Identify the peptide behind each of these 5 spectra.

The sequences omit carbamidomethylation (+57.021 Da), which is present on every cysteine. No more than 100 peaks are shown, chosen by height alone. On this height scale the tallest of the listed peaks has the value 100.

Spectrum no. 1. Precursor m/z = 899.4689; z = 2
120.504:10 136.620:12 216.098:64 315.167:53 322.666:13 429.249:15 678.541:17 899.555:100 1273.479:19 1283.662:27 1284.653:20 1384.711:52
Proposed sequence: TNVVTPDGVSEAAKPANK
Probability correct: 90%
Annotation:
b2	216.098
b3	315.167
y4	429.249
y13	1283.662
y14	1384.711

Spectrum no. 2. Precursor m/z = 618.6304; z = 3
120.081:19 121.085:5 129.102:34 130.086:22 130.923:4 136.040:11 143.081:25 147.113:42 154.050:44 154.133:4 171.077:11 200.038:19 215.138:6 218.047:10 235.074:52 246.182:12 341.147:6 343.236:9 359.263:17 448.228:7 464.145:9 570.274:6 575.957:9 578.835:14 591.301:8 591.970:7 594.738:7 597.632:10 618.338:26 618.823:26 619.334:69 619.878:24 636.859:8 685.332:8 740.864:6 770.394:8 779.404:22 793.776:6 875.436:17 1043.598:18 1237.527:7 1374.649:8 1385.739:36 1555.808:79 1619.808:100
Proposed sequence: SM[Oxidation]SM[Oxidation]NDINALRDDLVK
Probability correct: 90%
Annotation:
y1-H2O	129.102
y1-NH3	130.086
y1	147.113
b2-CH4SO	171.077
b2	235.074
y2	246.182
y3	359.263
internal SM[Oxidation]ND	464.145
y10^2	578.835
y9	1043.598
y12	1385.739
y14-CH4SO	1555.808
y14	1619.808

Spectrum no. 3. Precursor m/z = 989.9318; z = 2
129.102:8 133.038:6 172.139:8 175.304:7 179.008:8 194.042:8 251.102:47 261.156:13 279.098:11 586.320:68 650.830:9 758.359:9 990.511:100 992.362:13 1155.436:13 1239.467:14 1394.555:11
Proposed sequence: DYADGGFHEYTHPLDNK
Probability correct: 90%
Annotation:
y1-H2O	129.102
a2	251.102
y2	261.156
b2	279.098
y5	586.320
b9	992.362
b10	1155.436

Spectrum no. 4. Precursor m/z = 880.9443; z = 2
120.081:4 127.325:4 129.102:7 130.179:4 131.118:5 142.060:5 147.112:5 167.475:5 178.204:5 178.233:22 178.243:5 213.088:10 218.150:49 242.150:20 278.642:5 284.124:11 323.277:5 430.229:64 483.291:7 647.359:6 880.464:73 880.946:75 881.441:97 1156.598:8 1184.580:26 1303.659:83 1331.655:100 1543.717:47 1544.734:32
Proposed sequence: LQEEADRLGTAFPDAK
Probability correct: 90%
Annotation:
imm(F)	120.081
y1-H2O	129.102
y1	147.112
internal PD	213.088
y2	218.150
b2	242.150
internal PDA	284.124
y4	430.229
prec^2	880.946
prec^2+i	881.441
a11	1156.598
b11	1184.580
a12	1303.659
b12	1331.655
b14	1543.717

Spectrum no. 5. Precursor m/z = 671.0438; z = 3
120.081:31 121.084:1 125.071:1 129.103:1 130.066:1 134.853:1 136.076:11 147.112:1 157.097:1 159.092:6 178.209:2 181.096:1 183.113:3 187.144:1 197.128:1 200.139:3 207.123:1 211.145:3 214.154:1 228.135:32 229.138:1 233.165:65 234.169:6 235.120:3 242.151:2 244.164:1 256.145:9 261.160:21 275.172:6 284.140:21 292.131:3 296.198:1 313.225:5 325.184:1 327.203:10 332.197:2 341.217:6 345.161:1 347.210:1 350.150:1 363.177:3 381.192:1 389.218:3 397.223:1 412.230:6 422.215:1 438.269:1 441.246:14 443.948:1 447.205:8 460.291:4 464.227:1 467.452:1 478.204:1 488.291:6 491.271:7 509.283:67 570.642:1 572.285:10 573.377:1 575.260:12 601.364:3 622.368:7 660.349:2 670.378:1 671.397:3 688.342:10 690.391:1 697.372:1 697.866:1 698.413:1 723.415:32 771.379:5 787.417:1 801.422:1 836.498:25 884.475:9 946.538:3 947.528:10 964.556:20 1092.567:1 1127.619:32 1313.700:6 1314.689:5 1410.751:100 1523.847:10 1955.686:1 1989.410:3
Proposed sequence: FIAGVLPWYQITIPHGAK
Probability correct: 99%
Annotation:
imm(F)	120.081
imm(F)+i	121.084
y1-H2O	129.103
imm(Y)	136.076
y1	147.112
internal GV	157.097
imm(W)	159.092
y2-H2O	200.139
internal PH-CO	207.123
internal LP	211.145
internal QI-CO	214.154
internal AGV	228.135
internal AGV+i	229.138
a2	233.165
a2+i	234.169
internal PH	235.120
internal QI	242.151
internal PW-CO	256.145
b2	261.160
y3	275.172
internal PW	284.140
internal YQ	292.131
b3	332.197
internal IAGV	341.217
internal WY	350.150
internal PHGA	363.177
b4	389.218
internal LPW	397.223
y4	412.230
internal PWY	447.205
a5	460.291
b5	488.291
y5	509.283
a6	573.377
internal PWYQ	575.260
b6	601.364
y6	622.368
internal PWYQI	688.342
y12-NH3^2	697.372
y7	723.415
y8	836.498
y9-H2O	946.538
y9-NH3	947.528
y9	964.556
y10	1127.619
y11	1313.700
y12	1410.751
y13	1523.847

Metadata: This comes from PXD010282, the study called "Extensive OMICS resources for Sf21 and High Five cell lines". Species listed for the study: Spodoptera frugiperda and Trichoplusia ni. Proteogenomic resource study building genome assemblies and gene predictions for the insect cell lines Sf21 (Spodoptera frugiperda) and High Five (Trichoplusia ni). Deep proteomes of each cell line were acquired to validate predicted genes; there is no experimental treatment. Digestion protease: trypsin. Fragments with a clear isotope pattern were recalculated as singly charged ions.